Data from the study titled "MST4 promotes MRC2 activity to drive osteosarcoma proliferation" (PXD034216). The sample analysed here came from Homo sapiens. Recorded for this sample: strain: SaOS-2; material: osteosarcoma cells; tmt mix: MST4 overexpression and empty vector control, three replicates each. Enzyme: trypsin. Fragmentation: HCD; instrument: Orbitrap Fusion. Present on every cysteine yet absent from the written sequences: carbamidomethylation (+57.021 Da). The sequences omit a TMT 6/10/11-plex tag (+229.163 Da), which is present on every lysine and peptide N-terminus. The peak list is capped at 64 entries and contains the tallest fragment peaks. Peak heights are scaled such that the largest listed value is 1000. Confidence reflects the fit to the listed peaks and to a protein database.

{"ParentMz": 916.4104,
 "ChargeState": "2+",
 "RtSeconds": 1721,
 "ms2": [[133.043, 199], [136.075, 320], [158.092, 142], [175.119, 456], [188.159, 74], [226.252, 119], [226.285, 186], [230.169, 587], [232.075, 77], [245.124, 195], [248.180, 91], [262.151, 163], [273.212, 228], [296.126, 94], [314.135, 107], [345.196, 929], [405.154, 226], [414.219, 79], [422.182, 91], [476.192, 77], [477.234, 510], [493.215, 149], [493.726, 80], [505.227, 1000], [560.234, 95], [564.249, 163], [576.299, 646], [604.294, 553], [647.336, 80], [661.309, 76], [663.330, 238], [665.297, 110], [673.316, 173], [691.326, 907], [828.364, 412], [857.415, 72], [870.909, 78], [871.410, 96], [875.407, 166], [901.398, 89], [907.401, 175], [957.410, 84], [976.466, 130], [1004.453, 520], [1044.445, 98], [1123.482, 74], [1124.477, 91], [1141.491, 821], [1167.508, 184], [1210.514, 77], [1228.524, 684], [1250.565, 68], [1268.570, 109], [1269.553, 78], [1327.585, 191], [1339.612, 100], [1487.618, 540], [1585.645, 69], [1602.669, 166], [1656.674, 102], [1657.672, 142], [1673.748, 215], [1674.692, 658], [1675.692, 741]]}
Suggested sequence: DCVSPSEYTAACSR [0.99]
Elemental formula: C71[13C]4H119N20[15N]O28S2 | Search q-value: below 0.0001 | Protein's organism: Homo sapiens | Measured neutral mass: 1830.806 Da | Residues the ladder does not order: none
Interpreted peaks: Imm-C(cam) 133.043, Imm-Y 136.075, y1-NH3 158.092, y1 175.119, tag ion 230.169, int AC 232.075, y2-NH3 245.124, y2 262.151, int PSE-H2O 296.126, int PSE 314.135, b1 345.196, y3-NH3 405.154, y3 422.182, y4-NH3 476.192, a2 477.234, y4 493.215, b2 505.227, y5 564.249, a3 576.299, b3 604.294, a4 663.330, y6 665.297, b4-H2O 673.316, b4 691.326, y7 828.364, b6-H2O 857.415, b6 875.407, precursor-H2O²⁺ 907.401, y8 957.410, b7 1004.453, y9 1044.445, y10-H2O 1123.482, y10-NH3 1124.477, y10 1141.491, b8 1167.508, y11-H2O 1210.514, y11 1228.524, b9-H2O 1250.565, b9 1268.570, y12 1327.585, b10 1339.612, y13 1487.618, b13 1657.672